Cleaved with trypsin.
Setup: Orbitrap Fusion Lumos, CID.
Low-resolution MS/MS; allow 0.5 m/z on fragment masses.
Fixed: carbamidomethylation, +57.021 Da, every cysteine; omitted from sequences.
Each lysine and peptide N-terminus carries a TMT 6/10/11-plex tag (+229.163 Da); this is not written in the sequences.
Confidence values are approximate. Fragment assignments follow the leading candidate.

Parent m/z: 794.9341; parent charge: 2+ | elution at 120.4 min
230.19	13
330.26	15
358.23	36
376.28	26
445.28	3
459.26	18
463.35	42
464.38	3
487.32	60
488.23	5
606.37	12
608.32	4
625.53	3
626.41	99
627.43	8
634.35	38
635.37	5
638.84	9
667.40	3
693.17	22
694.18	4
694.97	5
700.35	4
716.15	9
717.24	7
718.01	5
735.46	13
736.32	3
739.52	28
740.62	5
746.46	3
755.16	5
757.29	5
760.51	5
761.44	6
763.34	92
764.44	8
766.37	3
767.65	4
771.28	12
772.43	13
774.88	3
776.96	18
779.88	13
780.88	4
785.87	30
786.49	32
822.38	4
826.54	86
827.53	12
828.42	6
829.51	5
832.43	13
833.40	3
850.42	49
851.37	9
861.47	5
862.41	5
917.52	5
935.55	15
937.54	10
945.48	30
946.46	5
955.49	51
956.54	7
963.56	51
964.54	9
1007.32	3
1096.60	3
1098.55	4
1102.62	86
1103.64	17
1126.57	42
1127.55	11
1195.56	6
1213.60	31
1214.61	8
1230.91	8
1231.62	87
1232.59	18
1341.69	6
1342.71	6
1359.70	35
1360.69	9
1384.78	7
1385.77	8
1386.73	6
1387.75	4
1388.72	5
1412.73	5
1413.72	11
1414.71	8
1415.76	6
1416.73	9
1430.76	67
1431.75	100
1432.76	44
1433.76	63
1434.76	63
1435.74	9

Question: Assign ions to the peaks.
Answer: 330.26 (a1); 358.23 (b1); 376.28 (y1); 445.28 (y2-H2O); 459.26 (a2); 463.35 (y2); 464.38 (y2 13C); 487.32 (b2); 488.23 (b2 13C); 606.37 (a3); 608.32 (y3-H2O); 626.41 (y3); 627.43 (y3 13C); 634.35 (b3); 635.37 (b3 13C); 739.52 (y4); 740.62 (y4 13C); 746.46 (b4-NH3); 763.34 (b4); 764.44 (b4 13C); 785.87 (p-H2O++); 826.54 (y5); 827.53 (y5 13C); 832.43 (b5-H2O); 850.42 (b5); 851.37 (b5 13C); 935.55 (a6); 937.54 (y6-H2O); 945.48 (b6-H2O); 955.49 (y6); 956.54 (y6 13C); 963.56 (b6); 964.54 (b6 13C); 1098.55 (a7); 1102.62 (y7); 1103.64 (y7 13C); 1126.57 (b7); 1127.55 (b7 13C); 1195.56 (b8-H2O); 1213.60 (b8); 1231.62 (y8); 1232.59 (y8 13C)

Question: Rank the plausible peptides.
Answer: QEFESIYSK
Posterior probability: 0.99
Competing matches: none